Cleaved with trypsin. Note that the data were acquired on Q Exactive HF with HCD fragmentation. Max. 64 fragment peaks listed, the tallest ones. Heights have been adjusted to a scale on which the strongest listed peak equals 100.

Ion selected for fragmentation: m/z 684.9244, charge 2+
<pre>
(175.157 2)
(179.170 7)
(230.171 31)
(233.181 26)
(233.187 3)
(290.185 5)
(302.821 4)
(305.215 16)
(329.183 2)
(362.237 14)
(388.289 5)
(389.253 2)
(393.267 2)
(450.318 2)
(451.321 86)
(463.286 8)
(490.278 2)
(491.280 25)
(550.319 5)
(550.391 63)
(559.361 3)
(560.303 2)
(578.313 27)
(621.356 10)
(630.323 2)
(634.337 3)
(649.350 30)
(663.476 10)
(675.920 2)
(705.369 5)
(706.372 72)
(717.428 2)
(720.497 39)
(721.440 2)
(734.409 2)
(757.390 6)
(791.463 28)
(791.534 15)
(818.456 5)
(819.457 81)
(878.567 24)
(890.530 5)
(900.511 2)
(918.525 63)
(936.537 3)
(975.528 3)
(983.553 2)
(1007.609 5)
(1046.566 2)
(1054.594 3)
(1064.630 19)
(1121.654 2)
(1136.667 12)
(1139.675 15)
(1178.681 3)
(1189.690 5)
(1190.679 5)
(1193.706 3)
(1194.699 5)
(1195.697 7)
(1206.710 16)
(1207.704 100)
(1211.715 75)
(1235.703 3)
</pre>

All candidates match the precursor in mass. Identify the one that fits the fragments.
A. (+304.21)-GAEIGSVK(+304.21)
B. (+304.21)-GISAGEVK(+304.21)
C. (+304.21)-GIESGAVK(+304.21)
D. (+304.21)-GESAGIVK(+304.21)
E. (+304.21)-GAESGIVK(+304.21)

The answer is D.

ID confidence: near certain, 99%
Fragment matches: 451.321: y1; 550.391: y2; 663.476: y3; 720.497: y4; 791.534: y5; 878.567: y6; 1007.609: y7; 362.237: b1; 491.280: b2; 578.313: b3; 649.350: b4; 706.372: b5; 819.457: b6; 918.525: b7; 560.303: b3-H2O; 900.511: b7-H2O; 463.286: a2; 550.319: a3; 621.356: a4; 791.463: a6; 890.530: a7; 675.920: parent-H2O++; 329.183: SAGI internal; 305.215: intact tag